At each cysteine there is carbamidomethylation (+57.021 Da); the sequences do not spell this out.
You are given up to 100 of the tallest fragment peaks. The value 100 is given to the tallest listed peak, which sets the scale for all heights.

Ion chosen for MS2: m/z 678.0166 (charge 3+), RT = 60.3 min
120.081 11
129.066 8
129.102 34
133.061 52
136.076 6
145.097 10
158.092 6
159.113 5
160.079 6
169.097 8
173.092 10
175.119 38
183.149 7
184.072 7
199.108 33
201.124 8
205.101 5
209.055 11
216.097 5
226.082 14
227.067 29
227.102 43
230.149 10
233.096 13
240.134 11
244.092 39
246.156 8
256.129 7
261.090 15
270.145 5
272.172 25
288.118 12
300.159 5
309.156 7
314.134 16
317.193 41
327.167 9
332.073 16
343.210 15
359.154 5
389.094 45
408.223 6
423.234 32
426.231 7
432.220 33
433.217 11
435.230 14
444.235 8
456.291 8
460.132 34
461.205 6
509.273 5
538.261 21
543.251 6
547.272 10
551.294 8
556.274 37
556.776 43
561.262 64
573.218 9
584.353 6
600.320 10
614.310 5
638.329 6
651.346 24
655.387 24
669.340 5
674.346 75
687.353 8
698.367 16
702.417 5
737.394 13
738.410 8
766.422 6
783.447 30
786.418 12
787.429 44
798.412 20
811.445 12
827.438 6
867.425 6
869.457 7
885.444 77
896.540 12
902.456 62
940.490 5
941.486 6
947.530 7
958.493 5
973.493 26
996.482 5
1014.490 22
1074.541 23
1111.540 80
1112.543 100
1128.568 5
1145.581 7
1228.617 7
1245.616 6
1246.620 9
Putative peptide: MTKPAASVTATADLLEDAAR
Probability correct: 99%
PTMs: none; Formula: C85H146N24O31S; Bond coverage: 15 of 19; From protein: Uncharacterized glycosyltransferase Rv1524 (Rv1524, P9WN07); Location: 392-411; Residues the ladder does not order: M1-T2, K3-A6
Peak identities: int(TA-CO) = 145.10, y1-NH3 = 158.09, int(PA) = 169.10, int(TA) = 173.09, y1 = 175.12, int(VT) = 201.12, a2 = 205.10, int(TK) = 230.15, b2 = 233.10, int(PAA) = 240.13, y2 = 246.16, int(TAD) = 288.12, int(ADL) = 300.16, y3 = 317.19, int(PAAS) = 327.17, int(ATAD) = 359.15, int(PAASV) = 426.23, y4 = 432.22, y4 M+1 = 433.22, b9-H2O++ = 435.23, b9++ = 444.24, y5-H2O = 543.25, y5 = 561.26, b6 = 600.32, b13-H2O++ = 614.31, b7-H2O = 669.34, y6 = 674.35, b7 = 687.35, b8 = 786.42, y7 = 787.43, b9-H2O = 869.46, y8 = 902.46, b10-H2O = 940.49, y9 = 973.49, y10 = 1074.54, y11 = 1145.58, b13 = 1245.62, y12 = 1246.62

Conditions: The sample originates from Mycobacterium tuberculosis TBR27. Sample conditions: material: inner membrane domain fraction; medium: Middlebrook 7H9 with OADC. Digested with trypsin. Data were collected on Q Exactive.